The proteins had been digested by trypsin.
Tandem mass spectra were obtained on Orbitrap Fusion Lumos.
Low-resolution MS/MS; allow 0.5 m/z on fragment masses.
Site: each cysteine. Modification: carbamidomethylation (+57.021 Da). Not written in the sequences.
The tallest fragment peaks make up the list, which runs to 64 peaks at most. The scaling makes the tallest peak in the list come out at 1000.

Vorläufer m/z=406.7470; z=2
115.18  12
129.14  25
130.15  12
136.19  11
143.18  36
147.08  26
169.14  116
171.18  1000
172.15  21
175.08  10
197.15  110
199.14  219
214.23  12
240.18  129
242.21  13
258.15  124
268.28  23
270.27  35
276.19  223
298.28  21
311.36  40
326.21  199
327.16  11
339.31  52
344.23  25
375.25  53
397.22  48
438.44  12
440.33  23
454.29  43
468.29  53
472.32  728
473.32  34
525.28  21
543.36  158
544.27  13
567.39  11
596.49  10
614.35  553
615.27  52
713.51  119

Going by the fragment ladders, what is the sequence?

The precursor at m/z 406.7470 with charge 2+ has a neutral mass of 811.479 Da.

y ladder as read from the C-terminus, with water plus a proton (19.018) as the base:
y1 147.08: +128.06 = K/Q
y2 276.19: +129.11 = E
y3 375.25: +99.06 = V
y4 472.32: +97.07 = P
y5 543.36: +71.04 = A
y6 614.35: +70.99 = A
y7 713.51: +99.16 = V
The last y ion falls 98.98 short of MH+, which corresponds to V

b ions in order from the N-terminus, measured from a proton (1.007):
b2 199.14: +198.13 = a mass that would fit P + T, or V + V
b3 270.27: +71.13 = A

The spectrum matches VVAAPVEK, whose calculated mass is 811.480 Da. The masses do not tell K from Q, so that choice is not read from the ladders.

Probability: 0.99
Assigned peaks: y1+ at 147.08, y2+ at 276.19, y3+ at 375.25, y4+ at 472.32, y5+ at 543.36, y6+ at 614.35, y7+ at 713.51, b2+ at 199.14, b3+ at 270.27, y1-H2O+ at 129.14, y2-H2O+ at 258.15, y4-H2O+ at 454.29, y5-H2O+ at 525.28, a2+ at 171.18, a3+ at 242.21, y4+ iso1 at 473.32, y5+ iso1 at 544.27, y6+ iso1 at 615.27